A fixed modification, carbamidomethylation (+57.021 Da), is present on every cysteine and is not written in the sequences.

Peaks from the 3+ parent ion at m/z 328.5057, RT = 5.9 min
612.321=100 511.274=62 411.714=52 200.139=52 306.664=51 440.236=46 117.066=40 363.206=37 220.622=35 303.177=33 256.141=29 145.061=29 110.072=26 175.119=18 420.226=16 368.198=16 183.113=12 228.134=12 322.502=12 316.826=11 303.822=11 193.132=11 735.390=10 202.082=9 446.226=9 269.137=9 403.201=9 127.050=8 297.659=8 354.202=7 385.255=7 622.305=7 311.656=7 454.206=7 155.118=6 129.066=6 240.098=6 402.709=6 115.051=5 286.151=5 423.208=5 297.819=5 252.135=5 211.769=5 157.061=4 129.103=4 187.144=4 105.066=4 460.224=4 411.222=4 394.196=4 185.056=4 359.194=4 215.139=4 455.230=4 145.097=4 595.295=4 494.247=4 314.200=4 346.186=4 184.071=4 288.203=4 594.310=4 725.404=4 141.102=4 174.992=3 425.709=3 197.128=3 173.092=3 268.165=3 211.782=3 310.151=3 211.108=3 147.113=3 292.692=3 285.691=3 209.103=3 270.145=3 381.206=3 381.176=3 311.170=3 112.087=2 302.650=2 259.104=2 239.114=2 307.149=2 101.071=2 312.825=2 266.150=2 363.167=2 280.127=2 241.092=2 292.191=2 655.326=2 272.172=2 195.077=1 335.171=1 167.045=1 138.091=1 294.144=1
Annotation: 175.119 (y1), 303.177 (y2), 440.236 (y3), 220.622 (y3++), 511.274 (y4), 256.141 (y4++), 612.321 (y5), 306.664 (y5++), 725.404 (y6), 363.206 (y6++), 420.226 (y7++), 145.061 (b2), 259.104 (b3), 286.151 (y2-NH3), 423.208 (y3-NH3), 494.247 (y4-NH3), 594.310 (y5-H2O), 595.295 (y5-NH3), 297.659 (y5-H2O++), 354.202 (y6-H2O++), 411.222 (y7-H2O++), 411.714 (y7-NH3++), 127.050 (b2-H2O), 241.092 (b3-H2O), 455.230 (b5-H2O), 117.066 (a2), 322.502 (prec-H2O+++), 145.097 (int(TA-CO)), 173.092 (int(TA)), 184.071 (int(SN-H2O)), 187.144 (int(LT-CO)), 197.128 (int(LT-H2O)), 200.139 (int(NL-CO)), 202.082 (int(SN)), 209.103 (int(AH)), 215.139 (int(LT)), 228.134 (int(NL)), 310.151 (int(TAH)), 101.071 (imm(Q)), 110.072 (imm(H)), 112.087 (imm(R-NH3))
Candidate: GSNLTAHQR [0.99]
Modified residues: none
Molecular formula: C39H66N16O14
Theoretical neutral mass: 982.4944 Da
Mass error: +0.8 ppm
Matched intensity: 73%
Cleavages seen: 7 of 8
From protein: Zinc finger protein 181 (ZNF181, Q2M3W8)
Position in protein: 529-537
Precursor neutral mass: 982.495 Da

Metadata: The sample under study is from Homo sapiens. The sample: strain: U2OS; material: cells; method: Q Exactive HF; fraction: F2. Digestion: trypsin. Fragmentation technique: HCD.